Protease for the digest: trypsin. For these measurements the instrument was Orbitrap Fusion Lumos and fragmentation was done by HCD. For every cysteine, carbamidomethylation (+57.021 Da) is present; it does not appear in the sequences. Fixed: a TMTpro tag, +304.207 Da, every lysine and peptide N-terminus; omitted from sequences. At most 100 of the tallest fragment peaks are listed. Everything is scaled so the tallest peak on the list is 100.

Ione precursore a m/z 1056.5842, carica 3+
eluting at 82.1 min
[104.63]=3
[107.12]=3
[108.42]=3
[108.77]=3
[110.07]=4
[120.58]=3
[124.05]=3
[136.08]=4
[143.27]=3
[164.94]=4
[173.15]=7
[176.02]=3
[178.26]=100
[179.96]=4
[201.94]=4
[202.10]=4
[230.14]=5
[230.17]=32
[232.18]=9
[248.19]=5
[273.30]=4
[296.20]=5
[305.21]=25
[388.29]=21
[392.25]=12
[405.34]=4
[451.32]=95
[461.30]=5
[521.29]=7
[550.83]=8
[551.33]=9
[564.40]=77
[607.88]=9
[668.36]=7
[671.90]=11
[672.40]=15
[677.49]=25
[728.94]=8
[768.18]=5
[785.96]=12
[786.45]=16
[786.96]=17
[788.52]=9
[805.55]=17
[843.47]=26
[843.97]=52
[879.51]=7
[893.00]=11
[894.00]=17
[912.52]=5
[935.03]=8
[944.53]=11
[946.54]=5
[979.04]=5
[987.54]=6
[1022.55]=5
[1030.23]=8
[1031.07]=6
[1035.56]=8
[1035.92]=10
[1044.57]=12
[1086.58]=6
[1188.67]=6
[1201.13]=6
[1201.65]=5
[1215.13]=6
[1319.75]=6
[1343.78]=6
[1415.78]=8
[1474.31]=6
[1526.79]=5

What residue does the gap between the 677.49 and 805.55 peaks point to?
Gap 128.06: glutamine (Q), residue mass 128.06.

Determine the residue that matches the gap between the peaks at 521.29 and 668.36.
The observed gap, 147.07, agrees with the residue mass of phenylalanine (F), 147.07.

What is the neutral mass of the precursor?
That works out to 3166.731 Da: (m/z − 1.00728) × 3.

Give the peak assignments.
y1 +K at 451.32; y2 +I at 564.40; y3 +I at 677.49; y4 +Q at 805.55; b1 +S at 392.25; b2 +E at 521.29; b3 +F at 668.36; b4++ +K at 550.83; b6++ +LE at 671.90; b8++ +LD at 785.96; b9++ +D at 843.47; b10++ +V at 893.00; y4-NH3 at 788.52; y9-CH4SO at 1319.75; b13-NH3++ at 1035.56; cleaved tag at 305.21; b4++ isotope at 551.33; b6++ isotope at 672.40; b8++ isotope at 786.45; b8++ 2nd isotope at 786.96; b9++ isotope at 843.97

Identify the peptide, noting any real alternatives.
1) SEFKLELDDVTSNM[Oxidation]EQIIK 99%